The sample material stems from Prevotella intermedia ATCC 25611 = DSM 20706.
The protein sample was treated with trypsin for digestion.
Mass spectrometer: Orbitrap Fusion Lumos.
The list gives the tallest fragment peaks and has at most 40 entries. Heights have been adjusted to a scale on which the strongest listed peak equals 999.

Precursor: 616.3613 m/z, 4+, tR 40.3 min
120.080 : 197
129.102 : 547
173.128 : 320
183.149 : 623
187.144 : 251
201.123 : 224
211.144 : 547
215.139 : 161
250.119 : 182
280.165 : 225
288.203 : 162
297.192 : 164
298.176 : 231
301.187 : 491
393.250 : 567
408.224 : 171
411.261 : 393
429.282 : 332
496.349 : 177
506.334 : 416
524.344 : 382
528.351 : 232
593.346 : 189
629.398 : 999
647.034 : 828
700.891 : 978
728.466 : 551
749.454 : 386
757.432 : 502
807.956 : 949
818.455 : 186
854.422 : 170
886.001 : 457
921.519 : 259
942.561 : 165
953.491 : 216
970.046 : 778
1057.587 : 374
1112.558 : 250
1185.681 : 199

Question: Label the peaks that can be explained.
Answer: 301.187 (y3), 429.282 (y4), 528.351 (y5), 629.398 (y6), 728.466 (y7), 942.561 (y9), 1057.587 (y10), 1185.681 (y11), 593.346 (y11++), 700.891 (y13++), 757.432 (y14++), 807.956 (y15++), 886.001 (y17++), 921.519 (y18++), 970.046 (y19++), 647.034 (y19+++), 211.144 (b2), 411.261 (b4), 524.344 (b5), 749.454 (b8), 818.455 (b16++), 129.102 (y1-H2O), 393.250 (b4-H2O), 506.334 (b5-H2O), 183.149 (a2), 496.349 (a5), 173.128 (int IS-CO), 187.144 (int TI-CO), 201.123 (int IS), 215.139 (int TI), 280.165 (int PIS-H2O), 298.176 (int PIS)

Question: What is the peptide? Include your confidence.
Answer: LPISIPAGVTISQKDDVVTVKGPK, firm

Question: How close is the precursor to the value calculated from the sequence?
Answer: The expected m/z is 616.3612, making the error +0.2 ppm.